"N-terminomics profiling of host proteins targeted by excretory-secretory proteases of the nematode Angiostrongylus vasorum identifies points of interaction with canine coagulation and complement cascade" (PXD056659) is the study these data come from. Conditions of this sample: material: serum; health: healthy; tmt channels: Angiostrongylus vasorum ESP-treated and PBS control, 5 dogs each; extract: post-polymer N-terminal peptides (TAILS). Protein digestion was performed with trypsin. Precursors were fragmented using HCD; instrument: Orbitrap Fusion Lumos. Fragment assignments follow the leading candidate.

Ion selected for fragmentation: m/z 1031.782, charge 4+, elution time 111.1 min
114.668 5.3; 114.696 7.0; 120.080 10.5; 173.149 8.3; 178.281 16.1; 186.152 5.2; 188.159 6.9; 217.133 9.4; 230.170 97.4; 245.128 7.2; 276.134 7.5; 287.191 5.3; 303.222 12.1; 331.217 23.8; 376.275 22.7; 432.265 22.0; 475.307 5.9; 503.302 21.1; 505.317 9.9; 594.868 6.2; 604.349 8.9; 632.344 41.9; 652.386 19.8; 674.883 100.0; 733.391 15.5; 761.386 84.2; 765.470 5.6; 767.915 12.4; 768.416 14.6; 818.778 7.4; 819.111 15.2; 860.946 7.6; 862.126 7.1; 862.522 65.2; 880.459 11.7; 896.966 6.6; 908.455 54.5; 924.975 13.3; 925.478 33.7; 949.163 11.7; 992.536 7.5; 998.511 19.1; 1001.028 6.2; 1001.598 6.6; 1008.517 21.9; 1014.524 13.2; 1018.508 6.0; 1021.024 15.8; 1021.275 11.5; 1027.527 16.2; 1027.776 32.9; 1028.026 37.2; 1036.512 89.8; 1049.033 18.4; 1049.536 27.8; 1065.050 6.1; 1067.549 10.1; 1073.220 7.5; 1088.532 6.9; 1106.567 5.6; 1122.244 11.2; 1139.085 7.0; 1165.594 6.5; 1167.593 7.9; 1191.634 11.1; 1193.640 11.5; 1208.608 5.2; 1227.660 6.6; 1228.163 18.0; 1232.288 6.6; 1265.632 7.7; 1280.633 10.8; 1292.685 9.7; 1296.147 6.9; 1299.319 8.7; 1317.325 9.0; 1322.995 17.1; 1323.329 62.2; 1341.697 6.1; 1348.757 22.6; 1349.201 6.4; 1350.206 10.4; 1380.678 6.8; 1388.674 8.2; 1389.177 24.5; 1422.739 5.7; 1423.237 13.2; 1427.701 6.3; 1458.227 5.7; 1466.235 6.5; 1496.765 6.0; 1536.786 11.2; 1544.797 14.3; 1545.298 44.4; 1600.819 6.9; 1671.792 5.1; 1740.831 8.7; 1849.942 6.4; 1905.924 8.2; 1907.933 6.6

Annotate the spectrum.
* 376.28 = y1 +K[TMT6plex]
* 505.32 = y2 +E
* 652.39 = y3 +F
* 765.47 = y4 +L
* 862.52 = y5 +P
* 594.87 = y8^2+ +GLR
* 1348.76 = y9 +C[Carbamidomethyl]
* 674.88 = y9^2+
* 767.92 = y11^2+ +AD
* 860.95 = y13^2+ +GE
* 924.98 = y15^2+ +GA
* 998.51 = y16^2+ +F
* 1049.03 = y17^2+ +T
* 1227.66 = y18^2+ +K[TMT6plex]
* 818.78 = y18^3+
* 1349.20 = y20^2+ +NE
* 1422.74 = y21^2+ +F
* 1544.80 = y23^2+ +PF
* 331.22 = b1 +[TMT6plex]-T
* 432.27 = b2 +T
* 503.30 = b3 +A
* 632.34 = b4 +E
* 761.39 = b5 +E
* 908.46 = b6 +F
* 1036.51 = b7 +Q
* 1280.63 = b9 +PF
* 1427.70 = b10 +F
* 1014.52 = b13^2+ +NEK[TMT6plex]
* 1065.05 = b14^2+ +T
* 1388.67 = b21^2+
* 1001.60 = y6-NH3
* 1018.51 = b7-H2O
* 303.22 = a1
* 475.31 = a3
* 604.35 = a4
* 733.39 = a5
* 880.46 = a6
* 1008.52 = a7
* 1027.53 = p-NH3^4+
* 217.13 = internal PF-CO
* 245.13 = internal PF
* 276.13 = internal FQ
* 992.54 = internal PFFNEK[TMT6plex]
* 120.08 = imm. F
* 230.17 = tag ion
* 768.42 = y11^2+ isotope
* 819.11 = y18^3+ isotope
* 1027.78 = p-NH3^4+ isotope
* 1028.03 = p-NH3^4+ 2nd isotope
* 1049.54 = y17^2+ isotope
* 1228.16 = y18^2+ isotope
* 1389.18 = b21^2+ isotope
* 1423.24 = y21^2+ isotope
* 1545.30 = y23^2+ isotope

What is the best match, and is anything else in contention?
  [TMT6plex]-TTAEEFQPFFNEK[TMT6plex]TFGAGEADC[Carbamidomethyl]GLRPLFEK[TMT6plex] [firm]

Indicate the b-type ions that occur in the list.
b1, b2, b3, b4, b5, b6, b7, b9, b10, b13, b14 and b21.